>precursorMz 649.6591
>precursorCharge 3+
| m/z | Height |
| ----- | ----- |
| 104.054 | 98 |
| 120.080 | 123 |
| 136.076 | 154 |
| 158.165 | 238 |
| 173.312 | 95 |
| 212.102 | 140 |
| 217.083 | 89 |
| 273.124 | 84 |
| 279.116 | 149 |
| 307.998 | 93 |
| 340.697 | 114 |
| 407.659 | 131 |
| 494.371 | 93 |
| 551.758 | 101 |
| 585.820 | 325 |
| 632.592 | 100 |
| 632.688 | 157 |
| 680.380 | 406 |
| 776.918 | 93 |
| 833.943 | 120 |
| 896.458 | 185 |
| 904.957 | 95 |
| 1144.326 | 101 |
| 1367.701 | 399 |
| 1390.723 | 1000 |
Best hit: DTTYVPNFLSEPGLHTR
Estimated confidence: strong, 90%
Bonds covered: 4 of 16
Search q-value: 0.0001
Protein: Apoptosis-enhancing nuclease (AEN, Q8WTP8)
Organism: Homo sapiens
Measured neutral mass: 1945.955 Da
Stretches of unproven order: D1-T2, T3-V5, P6-L9, S10-E11, P12-R17
What each peak is: Imm-F at 120.080, Imm-Y at 136.076, b(2) at 217.083, y(6) 2+ at 340.697, y(6) at 680.380, y(8) at 896.458, y(12) at 1367.701

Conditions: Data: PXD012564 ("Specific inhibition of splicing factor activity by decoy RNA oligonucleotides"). organism=Homo sapiens. Conditions of this sample: strain: HEK293; material: nuclear extract; extract: biotinylated RNA oligonucleotide pull-down. Digestion enzyme: trypsin. The mass spectrometer used for acquisition was Q Exactive. The software merged each recognised isotope cluster into one peak at charge 1.